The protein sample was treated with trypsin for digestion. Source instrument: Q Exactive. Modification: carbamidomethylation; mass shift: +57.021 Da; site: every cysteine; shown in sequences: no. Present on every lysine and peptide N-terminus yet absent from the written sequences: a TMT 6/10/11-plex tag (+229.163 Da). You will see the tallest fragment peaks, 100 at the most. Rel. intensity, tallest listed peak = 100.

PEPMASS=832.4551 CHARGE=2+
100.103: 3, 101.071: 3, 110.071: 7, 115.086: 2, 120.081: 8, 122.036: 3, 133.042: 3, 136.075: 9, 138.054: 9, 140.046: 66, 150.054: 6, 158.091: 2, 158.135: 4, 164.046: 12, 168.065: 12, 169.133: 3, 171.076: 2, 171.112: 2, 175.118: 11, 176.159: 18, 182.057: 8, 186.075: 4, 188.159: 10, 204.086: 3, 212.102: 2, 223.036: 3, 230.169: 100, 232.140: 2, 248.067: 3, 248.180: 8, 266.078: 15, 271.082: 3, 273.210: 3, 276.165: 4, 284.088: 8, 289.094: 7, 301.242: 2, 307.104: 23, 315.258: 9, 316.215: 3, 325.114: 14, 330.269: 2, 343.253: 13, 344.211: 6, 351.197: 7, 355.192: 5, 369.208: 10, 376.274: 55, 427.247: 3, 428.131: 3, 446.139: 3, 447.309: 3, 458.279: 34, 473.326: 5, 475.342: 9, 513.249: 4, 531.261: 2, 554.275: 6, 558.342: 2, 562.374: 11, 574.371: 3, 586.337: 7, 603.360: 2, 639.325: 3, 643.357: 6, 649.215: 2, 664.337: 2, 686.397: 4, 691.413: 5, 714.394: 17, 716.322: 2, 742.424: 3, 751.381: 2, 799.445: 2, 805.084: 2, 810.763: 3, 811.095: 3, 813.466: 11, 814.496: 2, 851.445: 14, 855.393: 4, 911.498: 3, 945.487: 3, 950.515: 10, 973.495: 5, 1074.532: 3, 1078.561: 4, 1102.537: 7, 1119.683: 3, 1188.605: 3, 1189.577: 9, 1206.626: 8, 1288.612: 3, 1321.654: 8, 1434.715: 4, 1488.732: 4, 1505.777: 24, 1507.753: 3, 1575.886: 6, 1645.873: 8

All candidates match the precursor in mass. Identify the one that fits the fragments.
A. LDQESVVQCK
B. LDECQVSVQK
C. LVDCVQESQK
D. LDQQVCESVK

D, namely LDQQVCESVK. b and y ion matches: 7 for A, 5 for B, 3 for C and 17 for D.

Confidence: very high, 99%
Ions assigned: 230.169 = cleaved tag, 376.274 = y1, 458.279 = b2, 714.394 = b4, 851.445 = y5, 343.253 = b1, 562.374 = y3, 813.466 = b5, 950.515 = y6, 475.342 = y2, 1189.577 = b8, 315.258 = a1, 1206.626 = y8, 1321.654 = y9, 586.337 = b3, 1102.537 = b7, 973.495 = b6, 691.413 = y4, 686.397 = a4, 1078.561 = y7, 133.042 = imm C(cam), 101.071 = imm Q, 558.342 = a3